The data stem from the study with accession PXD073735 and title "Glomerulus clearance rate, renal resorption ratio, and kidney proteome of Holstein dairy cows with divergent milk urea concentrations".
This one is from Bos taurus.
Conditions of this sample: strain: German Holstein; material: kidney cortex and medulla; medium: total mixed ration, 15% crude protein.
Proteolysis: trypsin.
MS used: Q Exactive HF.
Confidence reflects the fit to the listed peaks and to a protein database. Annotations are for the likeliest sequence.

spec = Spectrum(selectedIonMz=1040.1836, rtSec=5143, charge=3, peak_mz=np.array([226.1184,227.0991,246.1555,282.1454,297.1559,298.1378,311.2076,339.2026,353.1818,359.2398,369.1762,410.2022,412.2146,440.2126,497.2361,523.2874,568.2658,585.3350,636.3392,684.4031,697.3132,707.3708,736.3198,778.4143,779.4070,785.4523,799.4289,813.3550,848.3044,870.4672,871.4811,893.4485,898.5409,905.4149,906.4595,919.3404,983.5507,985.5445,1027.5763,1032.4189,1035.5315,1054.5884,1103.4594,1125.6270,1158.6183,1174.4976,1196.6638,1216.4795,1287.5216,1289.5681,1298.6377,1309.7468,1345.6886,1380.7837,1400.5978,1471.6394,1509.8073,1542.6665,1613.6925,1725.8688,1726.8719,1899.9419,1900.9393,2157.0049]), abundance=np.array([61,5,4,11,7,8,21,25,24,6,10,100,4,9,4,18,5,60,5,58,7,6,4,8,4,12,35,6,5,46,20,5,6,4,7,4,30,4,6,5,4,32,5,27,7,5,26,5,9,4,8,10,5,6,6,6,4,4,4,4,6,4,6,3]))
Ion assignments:
y2 +AR: 246.1555
y3 +L: 359.2398
y5 +PE: 585.3350
y6 +V: 684.4031
y7 +D: 799.4289
y8 +A: 870.4672
y9 +L: 983.5507
y10 +A: 1054.5884
y11 +A: 1125.6270
y12 +A: 1196.6638
y13 +L: 1309.7468
y14 +A: 1380.7837
y18: 1899.9419
y26++: 1298.6377
b3 +[Acetyl]-AAP: 282.1454
b4 +A: 353.1818
b5 +G: 410.2022
b6 +L: 523.2874
int(PAG): 226.1184
int(APAG): 297.1559
int(PAE): 298.1378
int(PAGL): 339.2026
int(PAEA): 369.1762
int(PAEAA): 440.2126
int(PAEAAG): 497.2361
y18 isotope: 1900.9393
Best hit: [Acetyl]-AAPAGLPAEAAGAEC[Propionamide]SEEALAAALADVPELAR
Probability correct: 0.99
Alternative assignments: nothing close
PTMs: acetylation on the N-terminus and propionamide on C15
Elemental formula: C133H216N36O48S
Monoisotopic mass: 3117.5288 Da
Bonds covered: 17 of 31
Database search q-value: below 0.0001
Precursor neutral mass: 3117.529 Da
Stretches of unproven order: A1-P3, P7-E14, C15-E18, P28-E29, A31-R32